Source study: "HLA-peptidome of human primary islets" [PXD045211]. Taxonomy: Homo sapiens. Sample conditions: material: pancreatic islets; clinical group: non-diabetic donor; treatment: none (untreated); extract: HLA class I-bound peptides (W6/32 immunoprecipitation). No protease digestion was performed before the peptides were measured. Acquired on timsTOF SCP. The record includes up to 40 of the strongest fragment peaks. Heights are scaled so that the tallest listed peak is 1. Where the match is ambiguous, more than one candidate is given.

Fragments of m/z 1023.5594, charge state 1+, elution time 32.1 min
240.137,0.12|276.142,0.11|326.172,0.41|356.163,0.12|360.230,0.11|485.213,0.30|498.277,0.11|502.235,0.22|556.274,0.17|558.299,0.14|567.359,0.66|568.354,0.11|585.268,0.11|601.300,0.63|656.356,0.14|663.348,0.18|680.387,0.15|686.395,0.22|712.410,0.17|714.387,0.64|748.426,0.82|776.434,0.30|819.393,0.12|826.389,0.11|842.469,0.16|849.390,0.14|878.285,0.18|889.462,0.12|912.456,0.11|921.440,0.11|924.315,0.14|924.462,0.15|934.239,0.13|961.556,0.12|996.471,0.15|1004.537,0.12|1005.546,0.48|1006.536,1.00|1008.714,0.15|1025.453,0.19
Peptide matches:
#1 QFPEVIKY (very strong, 98%)
Formula: C50H74N10O13
Mass error: +8.2 ppm
Share of listed intensity explained: 60%
Cleavages seen: 5 of 7
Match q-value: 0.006
Protein match: Bromodomain adjacent to zinc finger domain protein 2A (BAZ2A, Q9UIF9)
Location: 589-596
Organism: Homo sapiens
Measured neutral mass: 1022.552 Da
Order taken from the database: Q1-F2, P3-E4
Matched peaks:
b2: 276.142
internal PEV: 326.172
b4-NH3: 485.213
b4: 502.235
internal PEVIK: 567.359
internal PEVIK 13C: 568.354
b5: 601.300
a6: 686.395
b6: 714.387
y6: 748.426
b7: 842.469
precursor-H2O: 1005.546
precursor-NH3: 1006.536